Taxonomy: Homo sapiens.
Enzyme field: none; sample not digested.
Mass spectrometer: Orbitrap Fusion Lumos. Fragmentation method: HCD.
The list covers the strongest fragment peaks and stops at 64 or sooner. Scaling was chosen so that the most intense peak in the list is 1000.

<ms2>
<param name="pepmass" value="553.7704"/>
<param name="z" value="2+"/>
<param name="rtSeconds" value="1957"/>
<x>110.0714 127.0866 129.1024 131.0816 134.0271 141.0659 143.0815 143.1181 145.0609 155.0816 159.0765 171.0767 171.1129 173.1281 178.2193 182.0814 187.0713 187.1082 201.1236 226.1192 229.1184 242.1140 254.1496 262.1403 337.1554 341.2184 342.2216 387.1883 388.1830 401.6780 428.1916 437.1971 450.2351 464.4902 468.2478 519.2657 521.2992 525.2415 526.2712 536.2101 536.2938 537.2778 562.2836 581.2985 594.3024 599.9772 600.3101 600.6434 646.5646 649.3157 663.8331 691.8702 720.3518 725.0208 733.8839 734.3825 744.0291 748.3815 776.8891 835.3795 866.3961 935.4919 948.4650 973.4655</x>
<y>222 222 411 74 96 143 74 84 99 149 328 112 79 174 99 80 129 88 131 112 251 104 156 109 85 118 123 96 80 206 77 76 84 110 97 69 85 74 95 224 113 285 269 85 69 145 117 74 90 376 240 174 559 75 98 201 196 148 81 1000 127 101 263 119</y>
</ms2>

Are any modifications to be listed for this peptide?
Nope.

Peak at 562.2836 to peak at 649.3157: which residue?
Gap 87.0321: serine (S), residue mass 87.0320.

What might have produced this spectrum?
{"ASLDASSNVDK": "99%"}

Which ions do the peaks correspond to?
262.1403 -> y2+, 562.2836 -> y5+, 649.3157 -> y6+, 720.3518 -> y7+, 835.3795 -> y8+, 948.4650 -> y9+, 159.0765 -> b2+, 387.1883 -> b4+, 129.1024 -> y1-H2O+, 141.0659 -> b2-H2O+, 254.1496 -> b3-H2O+, 131.0816 -> a2+, 388.1830 -> internal SSNV

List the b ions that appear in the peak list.
b2 and b4.

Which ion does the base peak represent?
The signal at m/z 835.3795 corresponds to y8+, namely the last 8 residues (DASSNVDK), charge 1+.

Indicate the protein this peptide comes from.
Nuclear factor interleukin-3-regulated protein (NFIL3, Q16649), residues 14 to 24.